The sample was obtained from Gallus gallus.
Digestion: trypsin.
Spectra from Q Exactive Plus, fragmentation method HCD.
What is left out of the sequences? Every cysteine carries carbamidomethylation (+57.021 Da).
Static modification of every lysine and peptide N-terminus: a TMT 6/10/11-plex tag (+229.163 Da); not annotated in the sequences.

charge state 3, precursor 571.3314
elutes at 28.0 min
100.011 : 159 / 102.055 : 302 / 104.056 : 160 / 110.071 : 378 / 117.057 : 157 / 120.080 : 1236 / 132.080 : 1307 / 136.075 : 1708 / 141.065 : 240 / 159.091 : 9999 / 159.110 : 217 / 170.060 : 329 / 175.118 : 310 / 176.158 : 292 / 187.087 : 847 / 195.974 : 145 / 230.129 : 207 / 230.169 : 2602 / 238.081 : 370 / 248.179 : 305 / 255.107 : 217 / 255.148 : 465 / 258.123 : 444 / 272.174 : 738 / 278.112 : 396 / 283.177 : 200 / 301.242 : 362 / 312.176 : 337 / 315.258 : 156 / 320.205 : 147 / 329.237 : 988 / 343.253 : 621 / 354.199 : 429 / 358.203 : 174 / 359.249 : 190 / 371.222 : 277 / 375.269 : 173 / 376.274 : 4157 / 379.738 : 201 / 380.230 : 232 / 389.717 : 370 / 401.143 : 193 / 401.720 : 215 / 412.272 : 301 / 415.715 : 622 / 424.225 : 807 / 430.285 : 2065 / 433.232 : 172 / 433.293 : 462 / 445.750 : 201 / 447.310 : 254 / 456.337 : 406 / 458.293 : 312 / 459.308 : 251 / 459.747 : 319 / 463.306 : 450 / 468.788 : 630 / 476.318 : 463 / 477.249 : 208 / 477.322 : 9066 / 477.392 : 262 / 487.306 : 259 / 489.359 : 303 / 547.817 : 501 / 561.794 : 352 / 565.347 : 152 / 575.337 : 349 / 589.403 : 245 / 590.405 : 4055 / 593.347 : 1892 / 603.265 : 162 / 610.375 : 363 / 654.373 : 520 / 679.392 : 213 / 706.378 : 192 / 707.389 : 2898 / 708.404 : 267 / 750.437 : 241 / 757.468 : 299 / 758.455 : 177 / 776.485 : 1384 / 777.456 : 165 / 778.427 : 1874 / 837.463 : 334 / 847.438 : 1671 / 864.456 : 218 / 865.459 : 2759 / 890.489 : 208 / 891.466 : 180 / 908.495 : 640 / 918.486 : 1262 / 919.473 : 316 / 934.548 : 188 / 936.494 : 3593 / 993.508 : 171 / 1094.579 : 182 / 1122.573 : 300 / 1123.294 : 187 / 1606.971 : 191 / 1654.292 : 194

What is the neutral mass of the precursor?
Neutral mass = 3 × (m/z − 1.00728) = 1710.972 Da.

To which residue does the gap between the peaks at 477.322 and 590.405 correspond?
A gap of 113.083 fits leucine or isoleucine (L/I), residue mass 113.084.

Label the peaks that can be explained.
136.075 Y immonium, 159.091 W immonium, 230.129 internal AW-CO, 230.169 tag ion, 258.123 internal AW, 278.112 internal YN, 301.242 a1, 329.237 b1, 359.249 y1-NH3, 376.274 y1, 379.738 y4-H2O++, 380.230 y4-NH3++, 412.272 b2-H2O, 430.285 b2, 459.308 y2-H2O, 477.322 y2, 565.347 a3, 575.337 b3-H2O, 590.405 y3, 593.347 b3, 679.392 a4, 707.389 b4, 750.437 a5, 776.485 y4, 778.427 b5, 837.463 a6, 865.459 b6, 908.495 a7, 918.486 b7-H2O, 919.473 b7-NH3, 934.548 y6, 936.494 b7, 1094.579 a8, 1122.573 b8

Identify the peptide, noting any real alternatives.
#1 VTYNASAWLTK: 0.99

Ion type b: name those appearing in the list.
b1, b2, b3, b4, b5, b6, b7 and b8.

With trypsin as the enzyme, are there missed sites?
No, none.

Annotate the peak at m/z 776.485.
m/z 776.485: y4, the last 4 residues (WLTK), charge 1+.

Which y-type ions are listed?
y1, y2, y3, y4 and y6.